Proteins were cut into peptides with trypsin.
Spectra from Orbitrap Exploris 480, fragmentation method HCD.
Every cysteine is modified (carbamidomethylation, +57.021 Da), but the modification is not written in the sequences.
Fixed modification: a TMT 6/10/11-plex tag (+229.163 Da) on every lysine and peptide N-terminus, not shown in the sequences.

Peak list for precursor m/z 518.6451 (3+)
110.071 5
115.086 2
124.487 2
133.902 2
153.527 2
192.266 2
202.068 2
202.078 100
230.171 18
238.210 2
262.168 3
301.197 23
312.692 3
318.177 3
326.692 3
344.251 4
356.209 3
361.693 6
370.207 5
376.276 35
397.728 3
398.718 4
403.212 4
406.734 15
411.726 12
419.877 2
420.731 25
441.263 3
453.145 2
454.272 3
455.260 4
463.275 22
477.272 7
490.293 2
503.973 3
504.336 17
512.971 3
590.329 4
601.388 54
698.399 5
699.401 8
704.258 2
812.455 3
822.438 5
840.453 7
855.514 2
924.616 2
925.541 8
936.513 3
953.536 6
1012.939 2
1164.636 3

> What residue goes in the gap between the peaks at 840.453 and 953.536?
The spacing comes out at 113.083. That corresponds to leucine or isoleucine (L/I), residue mass 113.084.

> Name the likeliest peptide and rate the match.
RHESTIPQK
Match confidence: confident, 98%

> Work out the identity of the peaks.
110.07,imm. H
230.17,intact tag
262.17,b_2++
301.20,y_3++
318.18,b_3-NH3++
326.69,b_3++
361.69,b_4-NH3++
370.21,b_4++
376.28,y_1
411.73,b_5-H2O++
420.73,b_5++
477.27,b_6++
504.34,y_2
512.97,parent-NH3+++
601.39,y_3
812.46,a_5
822.44,b_5-H2O
840.45,b_5
925.54,a_6
936.51,b_6-NH3
953.54,b_6